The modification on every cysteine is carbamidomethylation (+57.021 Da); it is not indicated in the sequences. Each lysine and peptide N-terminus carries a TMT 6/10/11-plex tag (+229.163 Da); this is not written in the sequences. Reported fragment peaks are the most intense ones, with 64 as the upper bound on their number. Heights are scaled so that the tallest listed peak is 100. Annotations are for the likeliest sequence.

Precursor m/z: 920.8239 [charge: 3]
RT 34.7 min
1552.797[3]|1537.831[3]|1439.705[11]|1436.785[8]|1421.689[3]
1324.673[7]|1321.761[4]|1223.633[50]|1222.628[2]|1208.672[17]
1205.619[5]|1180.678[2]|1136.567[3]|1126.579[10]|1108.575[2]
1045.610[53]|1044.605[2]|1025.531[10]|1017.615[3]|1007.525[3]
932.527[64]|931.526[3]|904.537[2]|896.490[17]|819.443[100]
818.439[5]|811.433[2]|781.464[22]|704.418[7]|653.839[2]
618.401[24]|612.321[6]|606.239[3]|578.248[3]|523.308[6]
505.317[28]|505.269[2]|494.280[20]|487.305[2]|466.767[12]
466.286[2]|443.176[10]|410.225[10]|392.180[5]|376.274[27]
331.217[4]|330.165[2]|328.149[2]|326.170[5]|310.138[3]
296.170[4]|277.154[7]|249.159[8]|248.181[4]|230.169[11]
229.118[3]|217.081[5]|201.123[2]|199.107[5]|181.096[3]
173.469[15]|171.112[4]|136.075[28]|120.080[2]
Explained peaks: 136.075 immonium Y, 171.112 internal TP-CO, 181.096 internal TP-H2O, 199.107 internal TP, 201.123 internal ID-CO, 217.081 internal DT, 229.118 internal ID, 230.169 cleaved tag, 249.159 internal LY-CO, 277.154 internal LY, 310.138 internal PTE-H2O, 326.170 internal PID, 328.149 internal PTE, 330.165 internal LDT, 331.217 b1, 376.274 y1, 392.180 internal YLD, 443.176 internal PTED, 466.286 a2, 487.305 y2-H2O, 494.280 b2, 505.317 y2, 606.239 internal PTEDY, 612.321 y8++, 618.401 y3, 653.839 y9-H2O++, 704.418 b4, 781.464 y4, 819.443 b5, 896.490 y5, 904.537 a6, 932.527 b6, 1007.525 y6-H2O, 1017.615 a7, 1025.531 y6, 1045.610 b7, 1108.575 y7-H2O, 1126.579 y7, 1180.678 a8, 1205.619 y8-H2O, 1208.672 b8, 1223.633 y8, 1321.761 b9, 1324.673 y9, 1421.689 y10-H2O, 1436.785 b10, 1439.705 y10, 1537.831 b11, 1552.797 y11
Top hit: TYPIDILYLDTPTEDYLEK (prob. 99%)
Theoretical neutral mass: 2759.4563 Da
Share of listed intensity explained: 89%
Backbone bonds with an ion: 17 of 18
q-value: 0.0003
Organism: Chaetomium thermophilum
Observed mass: 2759.450 Da
Residues whose order the peaks leave open: P3-I4

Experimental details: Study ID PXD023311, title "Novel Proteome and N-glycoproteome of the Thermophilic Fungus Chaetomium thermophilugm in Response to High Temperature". The sample comes from Thermochaetoides thermophila. Sample details: strain: CGMCC 3.17990; material: mycelium; medium: CCM medium; time: 3 days growth; temperature: 30, 50 and 55 °C mixed in one TMT set; fraction: 13. enzyme=trypsin. Instrument: Q Exactive Plus; fragmentation: HCD.